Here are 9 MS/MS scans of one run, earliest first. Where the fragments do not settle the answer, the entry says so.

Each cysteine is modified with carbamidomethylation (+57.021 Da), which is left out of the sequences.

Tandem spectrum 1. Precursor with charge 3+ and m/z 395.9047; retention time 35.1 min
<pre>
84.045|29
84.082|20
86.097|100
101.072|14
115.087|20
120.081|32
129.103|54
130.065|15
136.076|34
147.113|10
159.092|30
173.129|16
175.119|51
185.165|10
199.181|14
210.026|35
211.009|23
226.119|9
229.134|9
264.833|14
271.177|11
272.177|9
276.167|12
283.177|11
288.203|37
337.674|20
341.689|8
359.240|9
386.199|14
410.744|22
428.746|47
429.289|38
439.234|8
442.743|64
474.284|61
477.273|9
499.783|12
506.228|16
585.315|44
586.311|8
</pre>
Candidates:
- ILGPNYVPGKK (confidence 60%)
Precursor neutral mass: 1184.692 Da
Fragment assignments:
- imm L/I, 86.097
- y(1)-H2O, 129.103
- y(4), 429.289
- imm Y, 136.076
- imm K-NH3, 84.082
- a(2), 199.181
- int. PGK, 283.177
- y(1), 147.113
- b(5)-H2O, 477.273

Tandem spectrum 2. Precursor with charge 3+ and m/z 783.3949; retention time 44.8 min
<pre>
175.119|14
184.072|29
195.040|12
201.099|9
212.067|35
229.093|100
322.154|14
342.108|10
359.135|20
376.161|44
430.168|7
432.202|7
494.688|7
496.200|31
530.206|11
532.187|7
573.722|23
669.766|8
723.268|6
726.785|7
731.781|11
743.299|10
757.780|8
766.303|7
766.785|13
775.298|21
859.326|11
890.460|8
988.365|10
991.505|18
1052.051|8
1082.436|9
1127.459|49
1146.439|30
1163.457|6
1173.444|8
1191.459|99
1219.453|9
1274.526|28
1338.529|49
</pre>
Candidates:
- ACGVSR[Methyl]PVVACSVTTNEASQLK (confidence 60%)
Precursor neutral mass: 2347.163 Da
Fragment assignments:
- y(9), 991.505
- y(8), 890.460

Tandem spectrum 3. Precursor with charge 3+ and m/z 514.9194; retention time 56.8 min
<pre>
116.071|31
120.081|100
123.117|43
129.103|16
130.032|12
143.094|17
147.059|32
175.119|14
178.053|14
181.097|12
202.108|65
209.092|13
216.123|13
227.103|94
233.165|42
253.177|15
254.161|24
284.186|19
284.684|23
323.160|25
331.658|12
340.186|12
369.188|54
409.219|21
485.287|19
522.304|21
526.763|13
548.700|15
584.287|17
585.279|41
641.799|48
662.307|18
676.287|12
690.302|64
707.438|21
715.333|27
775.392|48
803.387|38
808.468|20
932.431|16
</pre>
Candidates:
- LFDDDETGKISFR (confidence 99%)
Matched intensity: 27% | Precursor neutral mass: 1541.736 Da
Fragment assignments:
- imm F, 120.081
- y(11)++, 641.799
- a(2), 233.165
- y(12)++, 715.333
- y(3), 409.219
- y(4), 522.304
- y(7), 808.468
- y(10)++, 584.287
- y(1), 175.119

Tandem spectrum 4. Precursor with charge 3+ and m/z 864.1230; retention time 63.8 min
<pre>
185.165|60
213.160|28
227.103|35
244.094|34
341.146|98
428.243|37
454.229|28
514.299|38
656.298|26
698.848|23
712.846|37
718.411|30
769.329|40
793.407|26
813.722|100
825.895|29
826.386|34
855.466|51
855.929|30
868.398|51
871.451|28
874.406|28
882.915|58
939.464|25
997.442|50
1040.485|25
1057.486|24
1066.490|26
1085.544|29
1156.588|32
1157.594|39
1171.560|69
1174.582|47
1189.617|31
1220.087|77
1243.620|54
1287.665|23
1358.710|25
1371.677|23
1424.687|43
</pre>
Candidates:
- VINDTFGLKEGLM[Oxidation]TTVHAVTATQK (confidence 60%)
Precursor neutral mass: 2589.347 Da
Fragment assignments:
- a(2), 185.165
- y(8), 855.466
- b(11)-NH3, 1157.594
- y(8)++, 428.243
- b(11)-H2O, 1156.588
- y(22)++, 1189.617
- y(7), 718.411
- b(2), 213.160
- y(15)-NH3++, 793.407

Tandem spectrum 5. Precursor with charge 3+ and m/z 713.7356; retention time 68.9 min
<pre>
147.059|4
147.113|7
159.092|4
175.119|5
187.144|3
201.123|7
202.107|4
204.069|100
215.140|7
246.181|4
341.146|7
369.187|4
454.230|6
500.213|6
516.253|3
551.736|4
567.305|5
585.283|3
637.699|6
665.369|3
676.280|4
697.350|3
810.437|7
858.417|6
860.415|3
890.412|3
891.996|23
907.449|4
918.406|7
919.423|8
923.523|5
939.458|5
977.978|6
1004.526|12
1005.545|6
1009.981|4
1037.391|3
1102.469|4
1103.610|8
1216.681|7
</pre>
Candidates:
- DLKPENLLLVSEKDDALVK (confidence 90%)
Matched intensity: 29% | Precursor neutral mass: 2138.185 Da
Fragment assignments:
- y(16)++, 891.996
- y(9), 1004.526
- b(7), 810.437
- y(1), 147.113
- a(2), 201.123
- y(11), 1216.681
- int. PEN, 341.146
- y(17)+++, 637.699
- int. PENL, 454.230
- b(8), 923.523
- y(2), 246.181
- b(6), 697.350

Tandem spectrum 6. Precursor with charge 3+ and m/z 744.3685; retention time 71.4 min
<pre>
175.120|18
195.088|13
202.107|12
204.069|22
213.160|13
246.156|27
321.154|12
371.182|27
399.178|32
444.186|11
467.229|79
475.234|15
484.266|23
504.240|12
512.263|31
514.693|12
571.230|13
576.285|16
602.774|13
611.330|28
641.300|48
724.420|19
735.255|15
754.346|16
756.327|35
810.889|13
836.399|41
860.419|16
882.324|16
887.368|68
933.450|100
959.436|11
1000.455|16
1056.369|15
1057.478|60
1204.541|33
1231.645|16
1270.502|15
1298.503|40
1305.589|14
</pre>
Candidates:
- GFGHIVLTTTFGIMDHEEAR (confidence 99%)
Matched intensity: 59% | Precursor neutral mass: 2230.084 Da
Fragment assignments:
- y(7), 887.368
- y(9), 1057.478
- y(5), 641.300
- y(6), 756.327
- y(10), 1204.541
- b(4), 399.178
- b(5), 512.263
- b(6), 611.330
- y(2), 246.156
- a(4), 371.182
- a(5), 484.266
- b(7), 724.420
- y(1), 175.120
- y(15)++, 860.419
- y(8), 1000.455
- b(12), 1231.645
- y(13)++, 754.346
- y(11), 1305.589
- int. IV, 213.160
- y(14)++, 810.889
- y(10)++, 602.774
- int. GH, 195.088
- y(4), 504.240
- y(5)++, 321.154
- y(7)++, 444.186

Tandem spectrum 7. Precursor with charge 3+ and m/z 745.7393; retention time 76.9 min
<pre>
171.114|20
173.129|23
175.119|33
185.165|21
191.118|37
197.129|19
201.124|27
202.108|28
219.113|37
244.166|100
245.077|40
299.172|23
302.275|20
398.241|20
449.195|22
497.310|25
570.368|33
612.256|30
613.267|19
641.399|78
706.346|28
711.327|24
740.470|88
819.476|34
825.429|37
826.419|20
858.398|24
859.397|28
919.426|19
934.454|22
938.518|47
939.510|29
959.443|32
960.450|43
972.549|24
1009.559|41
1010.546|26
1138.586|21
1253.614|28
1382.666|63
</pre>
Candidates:
- AFILNHEIAEDEIVAINVPK (confidence 99%)
Matched intensity: 55% | Precursor neutral mass: 2234.196 Da
Fragment assignments:
- y(2), 244.166
- y(7), 740.470
- y(6), 641.399
- b(12), 1382.666
- b(8), 938.518
- b(9), 1009.559
- int. ED, 245.077
- b(7), 825.429
- b(2), 219.113
- a(2), 191.118
- y(5), 570.368
- b(11), 1253.614
- int. AIN, 299.172
- b(10), 1138.586
- int. VAIN, 398.241
- int. VA, 171.114
- int. VP, 197.129

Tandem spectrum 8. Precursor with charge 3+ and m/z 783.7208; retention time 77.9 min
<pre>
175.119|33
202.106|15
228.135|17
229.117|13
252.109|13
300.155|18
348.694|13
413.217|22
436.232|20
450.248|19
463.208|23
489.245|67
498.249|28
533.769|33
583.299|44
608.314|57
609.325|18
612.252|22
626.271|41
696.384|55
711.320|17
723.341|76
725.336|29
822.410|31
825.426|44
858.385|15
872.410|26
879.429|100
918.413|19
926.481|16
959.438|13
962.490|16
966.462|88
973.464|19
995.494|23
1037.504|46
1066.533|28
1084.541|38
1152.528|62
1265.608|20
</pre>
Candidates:
- HNLAFLETSALDASGVDSAFQR (confidence 99%)
Matched intensity: 74% | Precursor neutral mass: 2348.141 Da
Fragment assignments:
- y(8), 879.429
- y(9), 966.462
- y(6), 723.341
- y(11), 1152.528
- y(5), 608.314
- b(6), 696.384
- y(10), 1037.504
- b(5), 583.299
- b(7), 825.426
- b(10), 1084.541
- y(1), 175.119
- b(10)-H2O++, 533.769
- y(7), 822.410
- b(9)-H2O++, 498.249
- b(10)-H2O, 1066.533
- b(9)-H2O, 995.494
- b(7)++, 413.217
- b(4), 436.232
- y(12), 1265.608
- y(3), 450.248
- int. ALD, 300.155
- int. NL, 228.135
- b(8), 926.481
- b(2), 252.109
- int. LD, 229.117
- b(6)++, 348.694

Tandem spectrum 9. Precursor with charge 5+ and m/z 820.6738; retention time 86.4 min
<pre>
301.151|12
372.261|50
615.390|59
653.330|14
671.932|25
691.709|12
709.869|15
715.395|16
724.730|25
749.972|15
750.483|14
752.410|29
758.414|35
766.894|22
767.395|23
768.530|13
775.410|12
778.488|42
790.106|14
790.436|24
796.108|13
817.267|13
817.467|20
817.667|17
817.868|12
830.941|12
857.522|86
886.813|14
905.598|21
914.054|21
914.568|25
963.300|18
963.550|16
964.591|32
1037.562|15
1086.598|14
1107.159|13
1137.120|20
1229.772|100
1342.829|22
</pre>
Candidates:
- HIQLAVRNDEELNKLLGEVTIASGGVLPNIHAVLLPKK (confidence 90%)
Matched intensity: 77% | Precursor neutral mass: 4098.333 Da
Fragment assignments:
- y(11), 1229.772
- y(17)++, 857.522
- y(11)++, 615.390
- y(3), 372.261
- y(15)++, 778.488
- b(20)+++, 758.414
- y(19)++, 964.591
- y(12)++, 671.932
- b(19)+++, 724.730
- b(13)++ isotope, 767.395
- b(13)++, 766.894
- y(8), 905.598
- precursor-NH3^5 isotope, 817.467
- b(20)++, 1137.120
- precursor-NH3^5 2nd isotope, 817.667
- b(12)++, 709.869
- y(14)++, 749.972
- b(11)++, 653.330
- b(19)++, 1086.598
- b(25)+++, 886.813
- y(22)++, 1107.159
- y(7), 768.530
- b(21)+++, 796.108
- precursor-NH3^5, 817.267
- precursor-NH3^5 3rd isotope, 817.868
- b(14)++, 830.941
- b(18)+++, 691.709
- int. SGGV, 301.151

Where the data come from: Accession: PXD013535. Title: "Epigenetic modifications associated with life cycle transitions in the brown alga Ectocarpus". The sample material stems from Ectocarpus siliculosus. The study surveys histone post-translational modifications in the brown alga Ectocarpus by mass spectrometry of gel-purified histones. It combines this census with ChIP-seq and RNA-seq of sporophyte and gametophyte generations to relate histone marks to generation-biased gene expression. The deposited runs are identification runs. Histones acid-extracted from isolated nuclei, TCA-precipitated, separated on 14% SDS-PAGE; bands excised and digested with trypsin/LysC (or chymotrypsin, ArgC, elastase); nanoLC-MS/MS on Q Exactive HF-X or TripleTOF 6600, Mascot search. Sample conditions: strain: Ec32; material: histones from isolated nuclei; extract: acid-extracted histones, SDS-PAGE gel band, protease digest. The proteins had been digested by trypsin. MS instrument: Q Exactive HF-X | fragmentation: HCD.